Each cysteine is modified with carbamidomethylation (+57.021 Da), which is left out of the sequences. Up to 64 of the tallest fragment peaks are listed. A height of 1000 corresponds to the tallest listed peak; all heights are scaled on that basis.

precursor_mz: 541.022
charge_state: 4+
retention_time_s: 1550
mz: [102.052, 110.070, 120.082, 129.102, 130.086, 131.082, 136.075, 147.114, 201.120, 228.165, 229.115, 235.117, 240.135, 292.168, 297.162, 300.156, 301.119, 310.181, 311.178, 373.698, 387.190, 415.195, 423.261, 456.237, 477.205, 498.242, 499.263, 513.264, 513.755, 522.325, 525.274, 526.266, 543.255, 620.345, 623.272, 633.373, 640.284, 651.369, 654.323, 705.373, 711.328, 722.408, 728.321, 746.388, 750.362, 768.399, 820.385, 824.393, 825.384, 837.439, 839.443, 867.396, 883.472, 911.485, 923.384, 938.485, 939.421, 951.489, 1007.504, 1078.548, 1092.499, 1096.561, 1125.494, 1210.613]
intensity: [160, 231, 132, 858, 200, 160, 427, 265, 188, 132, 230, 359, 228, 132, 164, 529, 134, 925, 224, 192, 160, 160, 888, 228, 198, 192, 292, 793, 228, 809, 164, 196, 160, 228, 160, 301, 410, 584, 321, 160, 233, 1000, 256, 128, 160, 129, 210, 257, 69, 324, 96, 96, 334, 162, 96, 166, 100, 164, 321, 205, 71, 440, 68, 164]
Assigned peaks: {"y1": 147.114, "y2": 310.181, "y3": 423.261, "y4": 522.325, "y5": 651.369, "y6": 722.408, "y7": 837.439, "y8": 951.489, "b6": 620.345, "b9": 911.485, "b9^2": 456.237, "b10^2": 513.264, "b11": 1096.561, "b12": 1210.613, "b16^2": 820.385, "y1-H2O": 129.102, "y1-NH3": 130.086, "y2-H2O": 292.168, "y5-H2O": 633.373, "y6-NH3": 705.373, "b3-H2O": 240.135, "b8-H2O": 746.388, "b8-H2O^2": 373.698, "b10-H2O": 1007.504, "b11-H2O": 1078.548, "b13-NH3^2": 654.323, "b14-H2O^2": 711.328, "a2": 131.082, "int(AEV)": 300.156, "int(PHSGFN)": 640.284, "imm H": 110.070, "imm F": 120.082, "imm Y": 136.075}
Possible identities:
- GTVKPHSGFNANNDAEVLYK, firm, 99%
Elemental formula: C95H145N27O31
Matched intensity: 70%
Bond coverage: 12 of 19

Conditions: Source species: Cyprinus carpio. Mucus solubilized in urea/thiourea/CHAPS lysis buffer, sonicated; 1D SDS-PAGE, silver staining, in-gel trypsin digestion; nano-LC on a 25 cm PepMap C18 column, TripleTOF 5600+ with IDA library runs and SWATH quantification. The sample: material: skin mucus; treatment: non-exposed control; group: non-exposed control. Proteins were cut into peptides with trypsin. The instrument was TripleTOF 5600.